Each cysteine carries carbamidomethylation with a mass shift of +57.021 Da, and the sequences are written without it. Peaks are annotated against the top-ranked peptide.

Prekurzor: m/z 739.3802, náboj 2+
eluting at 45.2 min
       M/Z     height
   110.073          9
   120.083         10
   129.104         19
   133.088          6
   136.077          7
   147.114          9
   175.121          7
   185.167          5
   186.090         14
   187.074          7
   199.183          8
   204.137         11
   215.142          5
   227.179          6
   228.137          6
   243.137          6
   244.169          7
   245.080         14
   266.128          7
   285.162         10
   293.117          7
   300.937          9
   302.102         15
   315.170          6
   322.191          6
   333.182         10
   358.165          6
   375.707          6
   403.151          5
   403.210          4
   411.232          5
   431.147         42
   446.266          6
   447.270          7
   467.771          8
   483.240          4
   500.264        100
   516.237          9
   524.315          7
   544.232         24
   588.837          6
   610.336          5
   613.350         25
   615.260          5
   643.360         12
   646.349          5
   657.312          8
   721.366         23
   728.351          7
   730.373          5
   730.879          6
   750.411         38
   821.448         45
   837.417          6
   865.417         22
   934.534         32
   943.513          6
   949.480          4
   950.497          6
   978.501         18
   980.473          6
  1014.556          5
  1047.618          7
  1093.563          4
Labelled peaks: 110.073 -> Imm-H, 175.121 -> y1, 187.074 -> b2, 199.183 -> internal II-CO, 215.142 -> internal EI-CO, 227.179 -> internal II, 243.137 -> internal EI, 245.080 -> internal DE, 302.102 -> b3, 322.191 -> internal IAH, 358.165 -> internal DEI, 375.707 -> y7++, 403.151 -> a4, 403.210 -> y4, 411.232 -> y8++, 431.147 -> b4, 467.771 -> y9++, 483.240 -> y5-NH3, 500.264 -> y5, 516.237 -> a5, 524.315 -> y10++, 544.232 -> b5, 588.837 -> y11++, 613.350 -> y6, 646.349 -> y12++, 657.312 -> b6, 728.351 -> b7, 730.373 -> prec-H2O++, 730.879 -> prec-H2O++ iso1, 750.411 -> y7, 821.448 -> y8, 837.417 -> a8, 865.417 -> b8, 934.534 -> y9, 978.501 -> b9, 1047.618 -> y10
Top hit: DADEIIAHIPGNGR
Chance of being right: 0.99
Modifications: none | Elemental formula: C62H100N20O22 | Mass error: +9.3 ppm | Backbone bonds with an ion: 10 of 13 | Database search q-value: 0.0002 | Protein match: NAD(P)/FAD-dependent oxidoreductase (RAK27_01100, A0AAW9JRN5) | Protein positions: 57-70 | Taxon: Carnobacterium maltaromaticum | Neutral mass: 1476.746 Da | Order not fixed by the main ion series: D1-A2, G11-G13

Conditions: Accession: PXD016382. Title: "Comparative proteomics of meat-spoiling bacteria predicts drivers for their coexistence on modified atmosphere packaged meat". Conditions of this sample: material: bacterial cells; medium: meat simulation medium; time: exponential growth phase. Digestion of the proteins employed trypsin. The fragmentation method was HCD, and the measurements were made on Q Exactive HF-X.